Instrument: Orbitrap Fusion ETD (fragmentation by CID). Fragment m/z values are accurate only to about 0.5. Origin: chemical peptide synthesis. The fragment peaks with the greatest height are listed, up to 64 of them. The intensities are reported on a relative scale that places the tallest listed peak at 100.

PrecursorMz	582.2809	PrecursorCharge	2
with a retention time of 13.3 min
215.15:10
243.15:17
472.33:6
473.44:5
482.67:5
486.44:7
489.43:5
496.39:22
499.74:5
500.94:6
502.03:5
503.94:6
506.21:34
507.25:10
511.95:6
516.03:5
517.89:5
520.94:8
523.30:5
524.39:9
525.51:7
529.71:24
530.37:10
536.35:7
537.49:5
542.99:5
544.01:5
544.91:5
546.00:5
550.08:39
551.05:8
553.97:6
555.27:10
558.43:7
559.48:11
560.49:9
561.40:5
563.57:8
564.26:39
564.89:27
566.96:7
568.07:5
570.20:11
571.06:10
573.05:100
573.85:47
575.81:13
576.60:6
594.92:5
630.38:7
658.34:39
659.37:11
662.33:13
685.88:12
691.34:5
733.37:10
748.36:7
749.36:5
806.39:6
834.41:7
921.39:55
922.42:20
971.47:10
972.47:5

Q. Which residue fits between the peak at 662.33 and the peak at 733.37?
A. A difference of 71.04 is observed; it matches alanine (A), residue mass 71.04.

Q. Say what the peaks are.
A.
* 506.21 = y5+
* 662.33 = y6+ +R
* 733.37 = y7+ +A
* 834.41 = y8+ +T
* 921.39 = y9+ +S
* 243.15 = b2+ +LE
* 658.34 = b6+
* 971.47 = b9+ +PSE
* 529.71 = b10++ +S
* 215.15 = a2+
* 630.38 = a6+
* 573.05 = precursor-H2O++
* 507.25 = y5+ isotope
* 659.37 = b6+ isotope
* 922.42 = y9+ isotope
* 972.47 = b9+ isotope

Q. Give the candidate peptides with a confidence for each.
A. LESTARPSESS
Assignment confidence: almost certain

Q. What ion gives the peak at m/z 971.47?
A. m/z 971.47: b9+, the first 9 residues (LESTARPSE), charge 1+.

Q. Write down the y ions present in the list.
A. y5, y6, y7, y8 and y9.

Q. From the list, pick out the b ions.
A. b2, b6, b9 and b10.